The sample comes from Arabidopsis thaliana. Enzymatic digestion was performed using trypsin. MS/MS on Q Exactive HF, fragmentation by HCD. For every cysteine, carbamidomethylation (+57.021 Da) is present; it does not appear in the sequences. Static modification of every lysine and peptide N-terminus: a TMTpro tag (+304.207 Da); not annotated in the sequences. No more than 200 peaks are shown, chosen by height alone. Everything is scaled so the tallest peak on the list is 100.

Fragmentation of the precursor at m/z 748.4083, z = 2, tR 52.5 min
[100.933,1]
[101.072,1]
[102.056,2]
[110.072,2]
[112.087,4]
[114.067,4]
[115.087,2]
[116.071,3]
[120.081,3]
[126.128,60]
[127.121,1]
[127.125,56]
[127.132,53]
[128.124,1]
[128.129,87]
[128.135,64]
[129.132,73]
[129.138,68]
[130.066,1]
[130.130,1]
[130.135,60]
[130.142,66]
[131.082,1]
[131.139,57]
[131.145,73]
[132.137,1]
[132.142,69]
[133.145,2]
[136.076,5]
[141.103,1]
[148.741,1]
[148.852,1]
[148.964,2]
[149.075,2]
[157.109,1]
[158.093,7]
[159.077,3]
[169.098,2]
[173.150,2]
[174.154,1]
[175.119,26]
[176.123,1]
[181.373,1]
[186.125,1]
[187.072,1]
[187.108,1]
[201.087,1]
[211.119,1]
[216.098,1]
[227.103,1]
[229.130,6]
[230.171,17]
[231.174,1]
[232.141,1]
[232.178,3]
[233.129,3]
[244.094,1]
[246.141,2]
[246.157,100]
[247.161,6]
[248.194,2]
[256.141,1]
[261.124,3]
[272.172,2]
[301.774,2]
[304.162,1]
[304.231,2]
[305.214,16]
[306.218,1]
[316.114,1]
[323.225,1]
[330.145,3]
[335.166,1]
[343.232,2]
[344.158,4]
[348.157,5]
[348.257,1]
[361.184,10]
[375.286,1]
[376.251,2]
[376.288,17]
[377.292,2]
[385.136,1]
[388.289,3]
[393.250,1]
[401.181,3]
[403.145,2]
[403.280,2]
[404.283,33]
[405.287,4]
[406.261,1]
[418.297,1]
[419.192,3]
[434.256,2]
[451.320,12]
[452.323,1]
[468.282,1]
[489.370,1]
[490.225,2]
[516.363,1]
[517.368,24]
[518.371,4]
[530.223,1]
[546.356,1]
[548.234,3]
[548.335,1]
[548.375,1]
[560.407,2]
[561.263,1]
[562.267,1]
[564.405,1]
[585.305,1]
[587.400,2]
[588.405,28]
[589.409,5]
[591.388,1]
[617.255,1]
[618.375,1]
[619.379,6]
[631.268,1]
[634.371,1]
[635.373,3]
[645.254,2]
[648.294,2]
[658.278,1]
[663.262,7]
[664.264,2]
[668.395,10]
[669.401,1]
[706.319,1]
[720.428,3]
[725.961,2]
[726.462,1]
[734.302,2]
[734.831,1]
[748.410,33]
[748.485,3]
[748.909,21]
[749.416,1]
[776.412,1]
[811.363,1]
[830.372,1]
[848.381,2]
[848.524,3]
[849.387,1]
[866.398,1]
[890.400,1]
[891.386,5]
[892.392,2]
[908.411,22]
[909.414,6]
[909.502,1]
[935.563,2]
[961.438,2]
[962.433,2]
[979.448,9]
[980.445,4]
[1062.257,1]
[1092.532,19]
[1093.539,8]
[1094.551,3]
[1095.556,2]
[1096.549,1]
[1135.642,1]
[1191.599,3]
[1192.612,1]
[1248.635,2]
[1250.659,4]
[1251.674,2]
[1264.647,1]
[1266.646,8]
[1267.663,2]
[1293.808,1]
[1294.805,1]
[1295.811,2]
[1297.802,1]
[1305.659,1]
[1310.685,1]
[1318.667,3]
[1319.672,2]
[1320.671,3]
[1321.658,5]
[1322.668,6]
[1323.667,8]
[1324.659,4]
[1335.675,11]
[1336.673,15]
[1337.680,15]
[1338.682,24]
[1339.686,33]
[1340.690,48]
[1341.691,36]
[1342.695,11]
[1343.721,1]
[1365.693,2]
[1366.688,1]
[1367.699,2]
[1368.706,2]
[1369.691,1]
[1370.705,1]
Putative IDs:
  VLAPYSAEDAR	99%
Chemical formula: C60[13C]7H107N15[15N]2O21
Monoisotopic mass: 1494.8003 Da
Error: +1.2 ppm
Backbone bonds with an ion: 10 of 10
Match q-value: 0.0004
Measured neutral mass: 1494.802 Da
Residues whose order the peaks leave open: none
Fragment ions: 246.157 (y2), 128.129 (reporter ion), 131.145 (reporter ion), 129.132 (reporter ion), 132.142 (reporter ion), 129.138 (reporter ion), 130.142 (reporter ion), 128.135 (reporter ion), 126.128 (reporter ion), 130.135 (reporter ion), 131.139 (reporter ion), 127.125 (reporter ion), 127.132 (reporter ion), 404.283 (b1), 748.410 (parent(2+)), 588.405 (b3), 175.119 (y1), 517.368 (b2), 908.411 (y8), 748.909 (parent(2+) 13C), 1092.532 (y10), 376.288 (a1), 305.214 (intact tag), 361.184 (y3), 979.448 (y9), 1093.539 (y10 13C), 158.093 (y1-17), 663.262 (int(PYSAED)), 229.130 (y2-17), 909.414 (y8 13C), 247.161 (y2 13C), 589.409 (b3 13C), 136.076 (imm. Y), 891.386 (y8-17), 348.157 (int(PYS)), 405.287 (b1 13C), 518.371 (b2 13C), 980.445 (y9 13C), 112.087 (imm. R-17), 344.158 (y3-17), 1250.659 (b9), 330.145 (int(PYS-18)), 233.129 (int(PY-28)), 159.077 (int(SA)), 548.234 (int(PYSAE)), 261.124 (int(PY)), 1094.551 (y10 13C2), 848.524 (b5), 419.192 (int(APYS)), 648.294 (y6), 1095.556 (y10 13C3), 490.225 (y4), 560.407 (a3), 102.056 (imm. E), 664.264 (int(PYSAED) 13C), 962.433 (y9-18 13C), 133.145 (reporter ion), 403.145 (int(SAED)), 377.292 (a1 13C), 169.098 (int(AP)), 892.392 (y8-17 13C), 961.438 (y9-18), 631.268 (y6-17), 306.218 (intact tag 13C), 128.124 (reporter ion), 489.370 (a2), 811.363 (y7), 749.416 (parent(2+) 13C2), 561.263 (y5), 201.087 (int(AE)), 127.121 (reporter ion), 1135.642 (b8), 141.103 (int(AP-28)), 187.072 (int(DA)), 890.400 (y8-18), 130.130 (reporter ion), 316.114 (int(AED)), 132.137 (reporter ion), 157.109 (y1-18), 176.123 (y1 13C), 131.082 (int(SA-28))